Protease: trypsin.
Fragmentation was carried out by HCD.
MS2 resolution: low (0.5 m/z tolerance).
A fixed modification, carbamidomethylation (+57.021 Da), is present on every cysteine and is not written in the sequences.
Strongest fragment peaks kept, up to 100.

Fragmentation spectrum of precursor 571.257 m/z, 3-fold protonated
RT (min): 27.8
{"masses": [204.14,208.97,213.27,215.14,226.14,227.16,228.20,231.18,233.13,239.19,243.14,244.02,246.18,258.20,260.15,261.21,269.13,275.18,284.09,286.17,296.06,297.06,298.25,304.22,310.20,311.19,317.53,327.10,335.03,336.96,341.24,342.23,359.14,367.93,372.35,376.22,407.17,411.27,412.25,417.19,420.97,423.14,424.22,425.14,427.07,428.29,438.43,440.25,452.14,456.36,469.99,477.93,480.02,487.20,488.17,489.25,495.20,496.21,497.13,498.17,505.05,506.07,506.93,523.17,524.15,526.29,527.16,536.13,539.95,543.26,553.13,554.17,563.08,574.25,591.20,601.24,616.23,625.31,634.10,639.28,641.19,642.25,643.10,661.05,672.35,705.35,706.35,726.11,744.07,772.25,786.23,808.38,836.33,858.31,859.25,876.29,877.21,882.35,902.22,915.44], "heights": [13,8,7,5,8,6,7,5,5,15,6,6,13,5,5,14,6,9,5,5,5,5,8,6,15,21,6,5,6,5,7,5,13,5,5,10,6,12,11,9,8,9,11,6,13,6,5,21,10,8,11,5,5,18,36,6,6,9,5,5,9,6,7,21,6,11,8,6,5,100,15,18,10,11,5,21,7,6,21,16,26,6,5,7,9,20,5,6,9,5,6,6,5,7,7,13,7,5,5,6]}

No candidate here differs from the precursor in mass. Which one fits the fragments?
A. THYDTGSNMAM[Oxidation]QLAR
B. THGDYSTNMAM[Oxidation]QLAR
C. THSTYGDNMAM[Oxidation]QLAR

Answer: B

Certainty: very high, 98%
Peak labels:
| m/z | ion |
|---|---|
| 239.19 | b2 |
| 246.18 | y2 |
| 296.06 | b3 |
| 359.14 | y3 |
| 411.27 | b4 |
| 487.20 | y4 |
| 526.29 | y9++ |
| 574.25 | b5 |
| 705.35 | y6 |
| 706.35 | y6 isotope |
| 836.33 | y7 |
| 876.29 | b8 |
| 877.21 | b8 isotope |